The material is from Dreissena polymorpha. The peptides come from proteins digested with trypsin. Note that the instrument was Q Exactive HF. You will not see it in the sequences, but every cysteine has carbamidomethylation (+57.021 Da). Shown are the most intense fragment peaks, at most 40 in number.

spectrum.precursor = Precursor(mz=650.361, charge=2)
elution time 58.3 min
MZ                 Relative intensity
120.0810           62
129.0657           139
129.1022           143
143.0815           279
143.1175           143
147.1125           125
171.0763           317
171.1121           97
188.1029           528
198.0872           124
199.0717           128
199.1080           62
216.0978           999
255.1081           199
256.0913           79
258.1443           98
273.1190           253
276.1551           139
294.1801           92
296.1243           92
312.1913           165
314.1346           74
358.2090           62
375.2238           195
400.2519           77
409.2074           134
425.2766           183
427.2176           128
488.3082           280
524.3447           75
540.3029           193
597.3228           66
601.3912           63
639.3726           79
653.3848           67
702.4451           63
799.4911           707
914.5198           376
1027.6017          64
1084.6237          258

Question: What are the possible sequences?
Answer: NTGIDPTIIVEK (0.99)

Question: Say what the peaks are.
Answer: 216.10 [b2], 799.49 [y7], 188.10 [a2], 914.52 [y8], 488.31 [y4], 1084.62 [y10], 273.12 [b3], 255.11 [b3-H2O], 375.22 [y3], 425.28 [int. PTII], 312.19 [int. PTI], 143.12 [int. GI-CO], 129.10 [y1-H2O], 276.16 [y2], 427.22 [int. IDPT], 199.07 [b2-NH3], 147.11 [y1], 198.09 [b2-H2O], 258.14 [y2-H2O], 171.11 [int. GI], 294.18 [int. PTI-H2O], 296.12 [int. DPT-H2O], 256.09 [b3-NH3], 400.25 [y7++], 524.34 [int. PTIIV], 314.13 [int. DPT], 653.38 [int. PTIIVE], 1027.60 [y9], 601.39 [y5], 702.45 [y6], 199.11 [int. PT]

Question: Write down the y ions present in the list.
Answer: y1, y2, y3, y4, y5, y6, y7, y8, y9 and y10.

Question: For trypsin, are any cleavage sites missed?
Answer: Missed cleavages: none.

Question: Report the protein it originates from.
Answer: Heat shock protein 60 (DPMN_062056, A0A9D4HIY9), residues 487 to 498.

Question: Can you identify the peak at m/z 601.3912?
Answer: mz=601.3912; ion=y5; description=the last 5 residues (IIVEK), charge 1+